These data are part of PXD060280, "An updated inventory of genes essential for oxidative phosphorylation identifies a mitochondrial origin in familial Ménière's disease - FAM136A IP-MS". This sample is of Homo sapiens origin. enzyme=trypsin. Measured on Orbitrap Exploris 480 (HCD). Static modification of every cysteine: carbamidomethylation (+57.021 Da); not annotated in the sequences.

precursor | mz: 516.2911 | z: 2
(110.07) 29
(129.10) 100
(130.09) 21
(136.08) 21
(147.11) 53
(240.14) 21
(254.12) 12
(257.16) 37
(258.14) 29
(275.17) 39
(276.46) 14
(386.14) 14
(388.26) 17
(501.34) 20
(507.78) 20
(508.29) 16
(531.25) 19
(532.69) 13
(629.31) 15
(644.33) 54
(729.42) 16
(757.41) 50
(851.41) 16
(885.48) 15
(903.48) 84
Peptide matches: {"KGETDLIQK": "confident, 99%"}
Monoisotopic mass: 1030.5659 Da
Error: +1.7 ppm
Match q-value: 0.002
Protein: Leucine-rich PPR motif-containing protein, mitochondrial (LRPPRC, P42704)
Position in protein: 868-876
Precursor neutral mass: 1030.568 Da
Order taken from the database: G2-D5
What each peak is:
(110.07) 29 [none]
(129.10) 100 [y(1)-18]
(130.09) 21 [y(1)-17]
(136.08) 21 [none]
(147.11) 53 [y(1)]
(240.14) 21 [none]
(254.12) 12 [none]
(257.16) 37 [y(2)-18]
(258.14) 29 [y(2)-17]
(275.17) 39 [y(2)]
(276.46) 14 [none]
(386.14) 14 [none]
(388.26) 17 [y(3)]
(501.34) 20 [y(4)]
(507.78) 20 [p-17^2+]
(508.29) 16 [none]
(531.25) 19 [b(5)]
(532.69) 13 [none]
(629.31) 15 [none]
(644.33) 54 [b(6)]
(729.42) 16 [a(7)]
(757.41) 50 [b(7)]
(851.41) 16 [none]
(885.48) 15 [b(8)]
(903.48) 84 [y(8)]